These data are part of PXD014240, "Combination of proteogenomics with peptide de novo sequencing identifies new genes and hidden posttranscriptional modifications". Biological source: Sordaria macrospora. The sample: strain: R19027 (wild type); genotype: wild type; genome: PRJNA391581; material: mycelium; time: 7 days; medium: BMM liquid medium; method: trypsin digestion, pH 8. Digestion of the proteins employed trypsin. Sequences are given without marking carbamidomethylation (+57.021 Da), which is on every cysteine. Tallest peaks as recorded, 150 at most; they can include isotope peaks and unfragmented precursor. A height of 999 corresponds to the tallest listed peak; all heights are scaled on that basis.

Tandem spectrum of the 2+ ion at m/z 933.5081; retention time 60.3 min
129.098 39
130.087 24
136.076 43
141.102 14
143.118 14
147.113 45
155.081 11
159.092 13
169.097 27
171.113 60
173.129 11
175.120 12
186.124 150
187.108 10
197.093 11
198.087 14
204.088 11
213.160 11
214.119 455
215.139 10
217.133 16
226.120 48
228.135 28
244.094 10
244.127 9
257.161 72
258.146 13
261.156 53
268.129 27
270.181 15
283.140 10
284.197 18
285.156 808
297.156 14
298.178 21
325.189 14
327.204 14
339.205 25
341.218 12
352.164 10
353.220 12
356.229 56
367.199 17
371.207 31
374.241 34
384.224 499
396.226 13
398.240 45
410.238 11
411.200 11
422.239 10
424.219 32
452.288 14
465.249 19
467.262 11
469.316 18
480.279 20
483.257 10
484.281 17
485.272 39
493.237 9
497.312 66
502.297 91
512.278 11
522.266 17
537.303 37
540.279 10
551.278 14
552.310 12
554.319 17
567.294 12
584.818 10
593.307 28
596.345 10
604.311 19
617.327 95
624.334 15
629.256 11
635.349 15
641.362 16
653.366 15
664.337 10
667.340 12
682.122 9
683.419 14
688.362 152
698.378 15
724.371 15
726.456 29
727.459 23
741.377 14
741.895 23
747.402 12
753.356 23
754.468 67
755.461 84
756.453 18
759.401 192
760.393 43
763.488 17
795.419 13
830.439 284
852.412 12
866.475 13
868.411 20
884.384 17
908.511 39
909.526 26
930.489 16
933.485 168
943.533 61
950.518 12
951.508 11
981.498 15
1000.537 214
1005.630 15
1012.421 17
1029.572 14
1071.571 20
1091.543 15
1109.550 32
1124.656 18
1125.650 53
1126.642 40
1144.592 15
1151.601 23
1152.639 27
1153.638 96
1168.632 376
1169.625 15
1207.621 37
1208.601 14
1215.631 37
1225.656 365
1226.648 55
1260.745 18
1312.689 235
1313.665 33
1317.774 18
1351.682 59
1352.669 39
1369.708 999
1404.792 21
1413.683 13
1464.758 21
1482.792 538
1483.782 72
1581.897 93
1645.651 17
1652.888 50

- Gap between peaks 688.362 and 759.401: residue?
  Observed difference: 71.039. Matching residue: alanine (A). Residue mass: 71.037.

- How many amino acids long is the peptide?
  20 residues in total.

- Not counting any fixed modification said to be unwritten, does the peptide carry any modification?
  No, none.

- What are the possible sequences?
  NVAVIGSGPAGLAAADQLNK
Estimated confidence: 99%
Runners-up: none found

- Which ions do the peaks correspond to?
  m/z 130.087: y1-NH3
m/z 141.102: int. PA-CO
m/z 143.118: int. VA-CO
m/z 147.113: y1
m/z 155.081: int. GP
m/z 169.097: int. PA
m/z 171.113: int. VA
m/z 186.124: a2
m/z 197.093: b2-NH3
m/z 213.160: int. VI
m/z 214.119: b2
m/z 226.120: int. GPA
m/z 228.135: int. LN
m/z 244.094: int. DQ
m/z 244.127: y2-NH3
m/z 257.161: a3
m/z 258.146: int. IGS
m/z 261.156: y2
m/z 268.129: b3-NH3
m/z 270.181: int. VAV
m/z 283.140: int. GPAG
m/z 284.197: int. AVI
m/z 285.156: b3
m/z 327.204: int. LAAA
m/z 339.205: int. PAGL
m/z 341.218: int. AVIG
m/z 356.229: y3-H2O
m/z 367.199: b4-NH3
m/z 374.241: y3
m/z 384.224: b4
m/z 410.238: int. PAGLA
m/z 469.316: a5
m/z 480.279: b5-NH3
m/z 485.272: y4-NH3
m/z 497.312: b5
m/z 502.297: y4
m/z 537.303: b6-NH3
m/z 584.818: y12^2
m/z 617.327: y5
m/z 624.334: b7-NH3
m/z 641.362: b7
m/z 688.362: y6
m/z 698.378: b8
m/z 741.895: y16^2
m/z 759.401: y7
m/z 830.439: y8
m/z 866.475: b10
m/z 943.533: y9
m/z 1000.537: y10
m/z 1071.571: y11
m/z 1151.601: y12-NH3
m/z 1168.632: y12
m/z 1225.656: y13
m/z 1312.689: y14
m/z 1351.682: y15-H2O
m/z 1369.708: y15
m/z 1482.792: y16
m/z 1652.888: y18
Further peaks fit a co-eluting peptide: SNGSGTM[+15.9949]ADVVAGVEWAAK, 2+, precursor 933.44. Ions: y5 604.311, y10 1029.572, y11 1144.592, y12 1215.631